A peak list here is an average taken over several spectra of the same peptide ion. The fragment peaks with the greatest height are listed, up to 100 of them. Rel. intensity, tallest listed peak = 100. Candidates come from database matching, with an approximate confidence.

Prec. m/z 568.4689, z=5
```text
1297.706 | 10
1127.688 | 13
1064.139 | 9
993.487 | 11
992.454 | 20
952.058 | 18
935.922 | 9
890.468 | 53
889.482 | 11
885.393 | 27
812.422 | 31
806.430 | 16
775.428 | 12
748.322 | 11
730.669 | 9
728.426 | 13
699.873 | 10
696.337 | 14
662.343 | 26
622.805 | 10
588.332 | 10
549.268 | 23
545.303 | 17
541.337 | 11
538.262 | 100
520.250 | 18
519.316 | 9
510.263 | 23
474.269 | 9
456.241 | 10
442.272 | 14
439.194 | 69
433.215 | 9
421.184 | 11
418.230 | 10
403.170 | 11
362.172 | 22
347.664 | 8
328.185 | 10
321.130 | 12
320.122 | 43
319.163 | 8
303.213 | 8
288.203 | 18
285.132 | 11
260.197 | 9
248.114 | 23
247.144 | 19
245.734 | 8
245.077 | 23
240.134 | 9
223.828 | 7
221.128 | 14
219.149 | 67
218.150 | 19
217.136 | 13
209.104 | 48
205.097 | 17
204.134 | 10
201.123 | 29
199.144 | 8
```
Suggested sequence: HATEVLGFDVC[Carbamidomethyl]LDHHADDFAEQLAK
Certainty: 90%
Formula: C124H184N34O41S
Intensity explained: 43%
Source protein: NADPH-dependent curcumin reductase (curA, P76113)
Organism: Escherichia coli
Peak labels: 201.123 is y2-NH3, 209.104 is b2, 218.150 is y2, 320.122 is internal GFD, 321.130 is internal GFD isotope, 362.172 is internal FDV, 421.184 is b4-H2O, 433.215 is internal LGFD, 439.194 is b4, 442.272 is y4-NH3, 510.263 is a5, 520.250 is b5-H2O, 538.262 is b5, 588.332 is y5, 622.805 is y11++, 806.430 is y7, 885.393 is y15++, 992.454 is y17++

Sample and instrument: The sample was taken from Escherichia coli. Fragmented using HCD.